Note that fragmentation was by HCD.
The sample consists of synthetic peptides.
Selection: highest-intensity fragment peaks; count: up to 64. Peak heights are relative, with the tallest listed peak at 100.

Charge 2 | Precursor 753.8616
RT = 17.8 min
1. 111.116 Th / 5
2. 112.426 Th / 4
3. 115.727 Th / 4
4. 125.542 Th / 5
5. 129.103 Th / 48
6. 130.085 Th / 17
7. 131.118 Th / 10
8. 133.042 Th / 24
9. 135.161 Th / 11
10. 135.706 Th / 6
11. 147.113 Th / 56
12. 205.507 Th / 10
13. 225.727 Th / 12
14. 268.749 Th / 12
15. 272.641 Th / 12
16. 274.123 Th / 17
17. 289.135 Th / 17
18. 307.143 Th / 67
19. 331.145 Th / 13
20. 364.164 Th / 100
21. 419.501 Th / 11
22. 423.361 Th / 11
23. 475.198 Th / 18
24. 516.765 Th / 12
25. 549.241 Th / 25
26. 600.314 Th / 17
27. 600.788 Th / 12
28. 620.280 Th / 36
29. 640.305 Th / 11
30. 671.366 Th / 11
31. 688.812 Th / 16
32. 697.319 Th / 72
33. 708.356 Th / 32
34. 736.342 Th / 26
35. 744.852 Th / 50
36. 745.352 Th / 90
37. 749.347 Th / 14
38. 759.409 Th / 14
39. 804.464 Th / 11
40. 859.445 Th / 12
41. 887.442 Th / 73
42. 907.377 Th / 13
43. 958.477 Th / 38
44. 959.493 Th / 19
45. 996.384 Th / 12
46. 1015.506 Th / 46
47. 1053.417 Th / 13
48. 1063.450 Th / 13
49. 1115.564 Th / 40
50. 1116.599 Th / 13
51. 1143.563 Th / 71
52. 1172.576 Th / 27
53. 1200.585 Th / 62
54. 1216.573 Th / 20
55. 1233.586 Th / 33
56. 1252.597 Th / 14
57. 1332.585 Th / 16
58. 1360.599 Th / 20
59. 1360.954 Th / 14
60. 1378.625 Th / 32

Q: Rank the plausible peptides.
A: IC[+57.0215]GLRASEAGQGC[+57.0215]K, 0.99

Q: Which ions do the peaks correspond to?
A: 129.103 is y1-H2O, 130.085 is y1-NH3, 133.042 is immonium C(cam), 147.113 is y1, 274.123 is b2, 289.135 is y2-H2O, 307.143 is y2, 331.145 is b3, 364.164 is y3, 475.198 is y4-NH3, 549.241 is y5, 600.788 is b12^2+, 620.280 is y6, 671.366 is b6, 688.812 is y13-NH3^2+, 697.319 is y13^2+, 744.852 is prec-H2O^2+, 745.352 is prec-NH3^2+, 859.445 is a8, 887.442 is b8, 907.377 is y9, 958.477 is b9, 1015.506 is b10, 1115.564 is a11, 1143.563 is b11, 1200.585 is b12, 1216.573 is y12-NH3, 1233.586 is y12, 1360.599 is b13